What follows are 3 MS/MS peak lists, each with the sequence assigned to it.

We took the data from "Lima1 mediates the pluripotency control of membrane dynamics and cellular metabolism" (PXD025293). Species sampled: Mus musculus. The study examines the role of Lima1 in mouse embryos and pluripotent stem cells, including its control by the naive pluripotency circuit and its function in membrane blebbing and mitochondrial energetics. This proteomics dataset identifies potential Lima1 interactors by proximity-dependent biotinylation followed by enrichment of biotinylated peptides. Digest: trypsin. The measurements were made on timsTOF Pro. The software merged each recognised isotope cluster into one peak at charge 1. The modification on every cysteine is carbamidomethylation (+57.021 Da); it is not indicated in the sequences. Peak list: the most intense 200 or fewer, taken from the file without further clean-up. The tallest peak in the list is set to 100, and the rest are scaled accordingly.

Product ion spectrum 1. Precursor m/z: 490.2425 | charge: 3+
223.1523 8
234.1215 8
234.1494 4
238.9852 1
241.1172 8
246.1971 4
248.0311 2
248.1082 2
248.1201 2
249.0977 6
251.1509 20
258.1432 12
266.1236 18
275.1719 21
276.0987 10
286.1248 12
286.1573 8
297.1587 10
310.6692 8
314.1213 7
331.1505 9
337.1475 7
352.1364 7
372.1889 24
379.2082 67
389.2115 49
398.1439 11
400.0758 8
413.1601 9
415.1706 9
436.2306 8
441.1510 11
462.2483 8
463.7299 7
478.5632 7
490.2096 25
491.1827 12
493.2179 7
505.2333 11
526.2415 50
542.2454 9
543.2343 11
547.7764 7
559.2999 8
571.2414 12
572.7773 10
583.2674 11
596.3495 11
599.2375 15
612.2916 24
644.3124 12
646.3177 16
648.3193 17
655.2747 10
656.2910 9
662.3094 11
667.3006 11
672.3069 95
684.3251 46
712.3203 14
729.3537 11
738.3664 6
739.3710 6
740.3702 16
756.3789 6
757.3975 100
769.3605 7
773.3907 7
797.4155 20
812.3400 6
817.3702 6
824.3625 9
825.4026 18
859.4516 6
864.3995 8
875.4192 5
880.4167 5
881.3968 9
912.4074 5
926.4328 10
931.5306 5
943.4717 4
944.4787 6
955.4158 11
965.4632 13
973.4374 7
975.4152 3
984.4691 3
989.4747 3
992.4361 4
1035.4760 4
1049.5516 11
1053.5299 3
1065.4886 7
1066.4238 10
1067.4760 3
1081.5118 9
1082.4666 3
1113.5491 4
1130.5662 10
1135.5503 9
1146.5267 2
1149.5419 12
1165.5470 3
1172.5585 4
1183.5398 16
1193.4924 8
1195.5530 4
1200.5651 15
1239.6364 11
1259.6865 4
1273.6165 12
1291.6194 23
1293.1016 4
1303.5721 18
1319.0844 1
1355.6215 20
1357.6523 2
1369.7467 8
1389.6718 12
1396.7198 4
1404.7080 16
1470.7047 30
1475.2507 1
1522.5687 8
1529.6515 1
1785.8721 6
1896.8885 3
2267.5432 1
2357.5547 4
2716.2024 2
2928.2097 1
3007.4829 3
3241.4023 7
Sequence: LHQM[Oxidation]WLS[Dehydrated]WNQK, probability 85%; else another sequence or form, probability 15%
Monoisotopic mass: 1467.7081 Da
Protein: Perilipin-3 (Plin3, Q9DBG5)
Stretches of unproven order: S7-W8, Q10-K11
Peak identities: 757.3975: y6+; 379.2082: b3+; 526.2415: b4+; 389.2115: y3+; 684.3251: a5+; 372.1889: y3-NH3+; 1291.6194: y10-CH4SO+; 275.1719: y2+; 1355.6215: y10+; 251.1509: b2+; 825.4026: b6+; 648.3193: b5-CH4SO+; 740.3702: y6-NH3+; 599.2375: internal-HQM[Oxidation]W; 1200.5651: y9-H2O+; 712.3203: b5+; 258.1432: y2-NH3+; 644.3124: y5+; 926.4328: y7-NH3+; 413.1601: internal-HQM[Oxidation]; 223.1523: a2+; 463.7299: y7-NH3++; 943.4717: y7+

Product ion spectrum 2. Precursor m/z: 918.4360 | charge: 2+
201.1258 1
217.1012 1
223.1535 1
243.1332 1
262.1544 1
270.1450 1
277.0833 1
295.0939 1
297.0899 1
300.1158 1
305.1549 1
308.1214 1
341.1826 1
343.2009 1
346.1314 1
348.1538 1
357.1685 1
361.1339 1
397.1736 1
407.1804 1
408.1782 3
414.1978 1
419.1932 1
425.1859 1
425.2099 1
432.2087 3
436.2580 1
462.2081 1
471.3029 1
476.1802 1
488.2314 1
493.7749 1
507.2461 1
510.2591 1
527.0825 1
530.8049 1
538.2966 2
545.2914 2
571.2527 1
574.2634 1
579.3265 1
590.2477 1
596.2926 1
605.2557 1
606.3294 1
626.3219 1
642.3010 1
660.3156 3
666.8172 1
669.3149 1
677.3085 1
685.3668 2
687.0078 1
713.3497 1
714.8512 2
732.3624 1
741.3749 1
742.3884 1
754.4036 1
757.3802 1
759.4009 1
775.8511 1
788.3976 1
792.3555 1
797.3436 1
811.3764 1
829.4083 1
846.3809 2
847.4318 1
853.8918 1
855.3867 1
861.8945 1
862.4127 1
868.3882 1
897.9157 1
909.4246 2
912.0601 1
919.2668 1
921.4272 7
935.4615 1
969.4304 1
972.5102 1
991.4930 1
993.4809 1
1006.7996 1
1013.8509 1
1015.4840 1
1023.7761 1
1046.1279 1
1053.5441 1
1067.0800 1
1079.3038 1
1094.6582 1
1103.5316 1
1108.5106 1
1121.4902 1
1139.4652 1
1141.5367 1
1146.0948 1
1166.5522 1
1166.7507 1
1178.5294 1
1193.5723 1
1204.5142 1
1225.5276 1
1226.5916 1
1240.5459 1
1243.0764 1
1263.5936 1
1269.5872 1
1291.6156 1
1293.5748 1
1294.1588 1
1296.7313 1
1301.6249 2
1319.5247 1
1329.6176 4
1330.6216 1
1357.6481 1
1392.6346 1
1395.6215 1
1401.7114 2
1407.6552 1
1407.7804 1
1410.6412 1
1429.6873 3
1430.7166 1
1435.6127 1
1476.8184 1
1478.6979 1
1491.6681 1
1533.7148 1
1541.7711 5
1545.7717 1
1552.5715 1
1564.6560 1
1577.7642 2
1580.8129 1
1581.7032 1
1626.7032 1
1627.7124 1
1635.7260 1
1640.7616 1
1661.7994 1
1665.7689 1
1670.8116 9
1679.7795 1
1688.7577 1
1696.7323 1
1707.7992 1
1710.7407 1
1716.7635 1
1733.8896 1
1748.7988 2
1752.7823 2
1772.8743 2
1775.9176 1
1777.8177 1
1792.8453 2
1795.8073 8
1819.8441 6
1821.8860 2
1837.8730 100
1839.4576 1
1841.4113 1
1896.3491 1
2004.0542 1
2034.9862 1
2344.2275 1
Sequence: SSLLGFHTHADYVLEM[Oxidation], probability 85%; else another sequence or form, probability 15%
Monoisotopic mass: 1834.8560 Da
Protein: Thimet oligopeptidase (Thop1, Q8C1A5)
Stretches of unproven order: L3-H7, T8-D11
Peak identities: 1670.8116: b15+; 1541.7711: b14+; 1329.6176: b12+; 408.1782: y3+; 1301.6249: a12+; 909.4246: p-H2O++; 714.8512: b13++; 277.0833: y2-H2O+; 1166.5522: b11+; 742.3884: b7+; 507.2461: y4+; 270.1450: b3-H2O+; 295.0939: y2+; 1661.7994: y14+; 1330.6216: b12+ isotope

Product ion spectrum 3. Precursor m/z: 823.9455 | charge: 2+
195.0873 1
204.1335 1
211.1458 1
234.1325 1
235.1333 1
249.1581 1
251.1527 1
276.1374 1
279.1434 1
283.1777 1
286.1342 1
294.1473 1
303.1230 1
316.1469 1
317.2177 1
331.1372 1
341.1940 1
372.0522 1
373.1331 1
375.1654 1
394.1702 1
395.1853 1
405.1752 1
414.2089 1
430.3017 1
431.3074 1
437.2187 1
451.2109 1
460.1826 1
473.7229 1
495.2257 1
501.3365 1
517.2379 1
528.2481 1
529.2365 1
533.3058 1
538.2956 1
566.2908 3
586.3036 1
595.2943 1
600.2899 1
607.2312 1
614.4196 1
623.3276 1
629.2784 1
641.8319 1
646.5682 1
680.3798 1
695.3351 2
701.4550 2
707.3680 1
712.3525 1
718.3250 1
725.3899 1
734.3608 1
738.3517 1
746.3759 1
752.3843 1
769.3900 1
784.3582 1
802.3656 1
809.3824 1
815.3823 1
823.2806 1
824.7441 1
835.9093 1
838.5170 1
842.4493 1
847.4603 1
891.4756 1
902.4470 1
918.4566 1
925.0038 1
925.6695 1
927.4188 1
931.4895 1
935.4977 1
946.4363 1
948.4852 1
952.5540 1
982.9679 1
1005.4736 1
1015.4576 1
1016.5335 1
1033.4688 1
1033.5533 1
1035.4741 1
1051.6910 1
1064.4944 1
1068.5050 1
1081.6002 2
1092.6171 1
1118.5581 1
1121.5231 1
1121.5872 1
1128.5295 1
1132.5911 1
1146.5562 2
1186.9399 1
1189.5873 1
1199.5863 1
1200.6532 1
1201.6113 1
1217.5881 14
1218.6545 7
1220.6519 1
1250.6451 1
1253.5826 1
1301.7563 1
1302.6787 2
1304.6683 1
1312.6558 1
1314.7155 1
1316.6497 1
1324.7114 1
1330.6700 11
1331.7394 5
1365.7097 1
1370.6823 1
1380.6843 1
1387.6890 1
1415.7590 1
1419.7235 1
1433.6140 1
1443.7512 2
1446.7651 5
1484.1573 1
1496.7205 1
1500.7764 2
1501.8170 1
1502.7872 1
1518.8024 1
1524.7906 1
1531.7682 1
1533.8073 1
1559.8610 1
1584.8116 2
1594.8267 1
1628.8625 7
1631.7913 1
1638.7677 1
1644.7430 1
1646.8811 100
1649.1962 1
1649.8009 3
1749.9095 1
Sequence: SLDIHENHSLALLGK, probability 99%
Monoisotopic mass: 1645.8788 Da
Protein: Tripeptidyl-peptidase 2 (Tpp2, Q64514)
Stretches of unproven order: none
Peak identities: 1646.8811: p+; 1217.5881: b11+; 1330.6700: b12+; 1218.6545: y11+; 1446.7651: y13+; 1331.7394: y12+; 566.2908: b5+; 1081.6002: y10+; 1146.5562: b10+; 1302.6787: a12+; 1443.7512: b13+; 1500.7764: b14+; 695.3351: b6+; 701.4550: y7+; 952.5540: y9+; 317.2177: y3+; 316.1469: b3+; 517.2379: b9++; 1118.5581: a10+; 838.5170: y8+; 1314.7155: y12-NH3+; 809.3824: b7+; 1015.4576: b9-H2O+; 1312.6558: b12-H2O+; 501.3365: y5+; 946.4363: b8+; 473.7229: b8++; 1415.7590: a13+; 1559.8610: y14+; 538.2956: a5+; 1200.6532: y11-H2O+; 1033.4688: b9+; 614.4196: y6+; 600.2899: b11-H2O++; 430.3017: y4+; 1128.5295: b10-H2O+; 1005.4736: a9+; 1189.5873: a11+; 204.1335: y2+; 1199.5863: b11-H2O+